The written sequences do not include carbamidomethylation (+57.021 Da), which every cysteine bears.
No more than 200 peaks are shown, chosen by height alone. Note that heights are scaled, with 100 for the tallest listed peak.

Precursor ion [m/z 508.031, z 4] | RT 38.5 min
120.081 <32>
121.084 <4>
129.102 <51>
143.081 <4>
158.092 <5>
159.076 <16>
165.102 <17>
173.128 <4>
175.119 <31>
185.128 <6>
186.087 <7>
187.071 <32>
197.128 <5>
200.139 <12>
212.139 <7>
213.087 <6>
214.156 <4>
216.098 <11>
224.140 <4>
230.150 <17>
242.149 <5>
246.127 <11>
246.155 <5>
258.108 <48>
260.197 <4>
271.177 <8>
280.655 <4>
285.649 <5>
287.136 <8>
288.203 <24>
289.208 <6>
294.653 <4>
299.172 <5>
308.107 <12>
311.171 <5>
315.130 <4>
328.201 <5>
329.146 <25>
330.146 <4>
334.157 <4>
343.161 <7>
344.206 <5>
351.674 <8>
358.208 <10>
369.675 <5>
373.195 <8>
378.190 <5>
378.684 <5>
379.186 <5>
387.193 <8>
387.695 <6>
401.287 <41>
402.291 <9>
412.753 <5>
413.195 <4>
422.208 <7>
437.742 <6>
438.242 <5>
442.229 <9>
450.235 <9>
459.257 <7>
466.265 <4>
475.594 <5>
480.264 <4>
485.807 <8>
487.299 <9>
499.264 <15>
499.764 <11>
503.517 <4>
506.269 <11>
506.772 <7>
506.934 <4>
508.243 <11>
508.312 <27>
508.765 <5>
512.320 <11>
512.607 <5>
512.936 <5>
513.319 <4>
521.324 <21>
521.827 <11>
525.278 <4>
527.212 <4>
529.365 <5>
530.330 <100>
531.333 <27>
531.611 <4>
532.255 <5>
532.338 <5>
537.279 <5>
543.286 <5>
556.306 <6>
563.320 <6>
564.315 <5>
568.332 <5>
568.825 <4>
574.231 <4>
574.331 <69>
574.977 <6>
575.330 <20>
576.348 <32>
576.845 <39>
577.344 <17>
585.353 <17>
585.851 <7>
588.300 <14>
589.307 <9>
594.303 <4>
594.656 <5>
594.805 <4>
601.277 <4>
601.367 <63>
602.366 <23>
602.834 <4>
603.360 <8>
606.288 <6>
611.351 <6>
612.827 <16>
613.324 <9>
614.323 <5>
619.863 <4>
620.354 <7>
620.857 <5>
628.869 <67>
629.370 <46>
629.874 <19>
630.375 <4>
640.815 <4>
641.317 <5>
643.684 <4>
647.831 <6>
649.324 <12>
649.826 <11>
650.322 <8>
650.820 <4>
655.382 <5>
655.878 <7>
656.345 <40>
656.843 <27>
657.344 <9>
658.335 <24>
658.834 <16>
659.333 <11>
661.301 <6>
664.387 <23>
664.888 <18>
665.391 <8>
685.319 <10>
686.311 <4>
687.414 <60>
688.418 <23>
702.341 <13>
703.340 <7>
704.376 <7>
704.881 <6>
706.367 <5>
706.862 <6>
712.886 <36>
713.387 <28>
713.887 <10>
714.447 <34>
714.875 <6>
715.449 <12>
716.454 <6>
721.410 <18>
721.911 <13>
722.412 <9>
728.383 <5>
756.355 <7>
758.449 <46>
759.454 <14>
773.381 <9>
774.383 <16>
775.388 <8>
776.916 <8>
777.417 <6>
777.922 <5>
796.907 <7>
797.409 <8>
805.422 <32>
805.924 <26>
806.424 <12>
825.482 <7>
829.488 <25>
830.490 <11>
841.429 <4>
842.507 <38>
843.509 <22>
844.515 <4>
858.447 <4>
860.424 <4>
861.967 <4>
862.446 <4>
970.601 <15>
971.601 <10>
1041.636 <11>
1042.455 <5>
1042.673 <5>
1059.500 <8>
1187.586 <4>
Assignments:
  530.330 y4
  628.869 y11²⁺
  601.367 y5
  629.370 y11²⁺ M+1
  401.287 y3
  576.845 y10-NH3²⁺
  842.507 y7
  714.447 y6
  576.348 y10-H2O²⁺
  175.119 y1
  531.333 y4 M+1
  288.203 y2
  658.335 b12²⁺
  664.387 y12²⁺
  602.366 y5 M+1
  843.509 y7 M+1
  521.324 y9²⁺
  629.874 y11²⁺ M+2
  721.410 y13²⁺
  664.888 y12²⁺ M+1
  577.344 y10-NH3²⁺ M+1
  230.150 b2
  585.353 y10²⁺
  159.076 int AS
  658.834 b12²⁺ M+1
  970.601 y8
  588.300 b5
  702.341 b6
  721.911 y13²⁺ M+1
  200.139 int AK
  649.324 b12-H2O²⁺
  715.449 y6 M+1
  1041.636 y9
  521.827 y9²⁺ M+1
  649.826 b12-H2O²⁺ M+1
  216.098 int SQ
  659.333 b12²⁺ M+2
  512.320 y4-H2O
  971.601 y8 M+1
  358.208 b3
  685.319 b6-NH3
  773.381 b7
  589.307 b5 M+1
  722.412 y13²⁺ M+2
  442.229 b4-NH3
  402.291 y3 M+1
  485.807 y8²⁺
  1059.500 b10
  271.177 y2-NH3
  287.136 int ASQ
  351.674 b6²⁺
  387.193 b7²⁺
  650.322 b12-H2O²⁺ M+2
  665.391 y12²⁺ M+2
  186.087 int NA
  585.851 y10²⁺ M+1
  703.340 b6 M+1
  620.354 y11-NH3²⁺
  825.482 y7-NH3
  655.878 y12-NH3²⁺
  756.355 b7-NH3
  212.139 b2-H2O
  459.257 b4
  343.161 b6-NH3²⁺
  714.875 b13²⁺
  387.695 b7²⁺ M+1
  716.454 y6 M+2
  185.128 int LA
  289.208 y2 M+1
  655.382 y12-H2O²⁺
  378.684 b7-NH3²⁺
  158.092 y1-NH3
  378.190 b7-H2O²⁺
  706.367 b13-NH3²⁺
  532.338 y4 M+2
  285.649 b5-H2O²⁺
  620.857 y11-NH3²⁺ M+1
  379.186 b7-NH3²⁺ M+1
  412.753 y7-H2O²⁺
  242.149 int QL
  214.156 int QL-CO
  630.375 y11²⁺ M+3
  594.805 b11²⁺ M+1
  862.446 b16-H2O²⁺
  619.863 y11-H2O²⁺
  650.820 b12-H2O²⁺ M+3
  844.515 y7 M+2
  594.303 b11²⁺
  315.130 int ENA
  513.319 y4-H2O M+1
  294.653 b5²⁺
Candidates, best first: {"TKQTENASQAKQLAELLR": 0.98}
PTMs: none
Elemental formula: C85H149N27O30
Theoretical neutral mass: 2028.0964 Da
Explained intensity: 51%
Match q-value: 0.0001
Measured neutral mass: 2028.095 Da

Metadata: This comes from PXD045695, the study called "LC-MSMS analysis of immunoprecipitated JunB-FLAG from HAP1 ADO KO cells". Species sampled: Homo sapiens. Sample conditions: strain: HAP1; material: cells; genotype: ADO knockout, transfected with JUNB-FLAG plasmid; health: chronic myelogenous leukemia derived cell line; treatment: non-targeting control siRNA; dose: 25 nM siRNA; medium: IMDM; extract: JUNB-FLAG immunoprecipitation (Flag-Trap), Arg-C digest. Recorded with HCD fragmentation (instrument: Orbitrap Eclipse).